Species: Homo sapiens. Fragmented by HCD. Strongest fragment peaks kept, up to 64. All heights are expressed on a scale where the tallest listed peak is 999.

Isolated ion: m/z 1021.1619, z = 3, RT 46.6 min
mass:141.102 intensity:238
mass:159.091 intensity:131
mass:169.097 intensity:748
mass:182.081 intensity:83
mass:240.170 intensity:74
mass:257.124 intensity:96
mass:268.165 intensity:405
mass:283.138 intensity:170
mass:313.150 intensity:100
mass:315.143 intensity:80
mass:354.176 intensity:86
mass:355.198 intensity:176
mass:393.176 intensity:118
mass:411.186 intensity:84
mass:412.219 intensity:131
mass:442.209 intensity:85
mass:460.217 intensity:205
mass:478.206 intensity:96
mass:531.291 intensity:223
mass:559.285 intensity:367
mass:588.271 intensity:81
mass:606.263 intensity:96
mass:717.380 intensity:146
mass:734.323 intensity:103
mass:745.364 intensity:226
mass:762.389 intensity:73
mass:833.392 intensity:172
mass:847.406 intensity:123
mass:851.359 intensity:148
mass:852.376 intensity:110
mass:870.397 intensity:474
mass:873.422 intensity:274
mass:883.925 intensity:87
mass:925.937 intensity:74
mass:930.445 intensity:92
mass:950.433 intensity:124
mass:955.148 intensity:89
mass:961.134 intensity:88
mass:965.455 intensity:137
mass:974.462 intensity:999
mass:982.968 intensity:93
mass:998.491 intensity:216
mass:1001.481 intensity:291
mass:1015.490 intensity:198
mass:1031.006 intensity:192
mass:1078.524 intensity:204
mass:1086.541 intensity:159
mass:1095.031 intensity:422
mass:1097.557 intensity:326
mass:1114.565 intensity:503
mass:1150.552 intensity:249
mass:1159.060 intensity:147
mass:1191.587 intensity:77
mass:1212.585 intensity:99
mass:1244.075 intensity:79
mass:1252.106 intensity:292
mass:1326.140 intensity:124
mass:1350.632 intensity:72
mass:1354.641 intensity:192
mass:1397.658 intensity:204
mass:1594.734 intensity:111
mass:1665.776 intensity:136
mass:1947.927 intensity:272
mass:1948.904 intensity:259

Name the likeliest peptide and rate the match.
1. PAVSGFWQGALPGQAGTSHDVKPFSQQTY | almost certain

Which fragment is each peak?
182.08,y1
411.19,y3
870.40,y7
998.49,y8
1097.56,y9
1212.59,y10
1594.73,y14
1665.78,y15
833.39,y15^2
925.94,y17^2
1947.93,y18
974.46,y18^2
1031.01,y19^2
1095.03,y21^2
1159.06,y22^2
1252.11,y23^2
1397.66,y26^2
169.10,b2
268.17,b3
355.20,b4
412.22,b5
559.29,b6
745.36,b7
873.42,b8
930.45,b9
1001.48,b10
1114.57,b11
982.97,b20^2
1326.14,b26^2
393.18,y3-H2O
965.46,y18-H2O^2
1150.55,y22-NH3^2
141.10,a2
240.17,a3
531.29,a6
1015.49,precursor-NH3^3
257.12,QQ internal
283.14,PGQ internal
315.14,WQ internal
354.18,PGQA internal
460.22,PFSQ internal
478.21,SGFW internal
159.09,imm W

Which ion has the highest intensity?
The annotation at m/z 974.462 is y18^2, which stands for the last 18 residues (PGQAGTSHDVKPFSQQTY), charge 2+.

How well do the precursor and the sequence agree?
Computed m/z 1021.1649, giving -3.0 ppm error.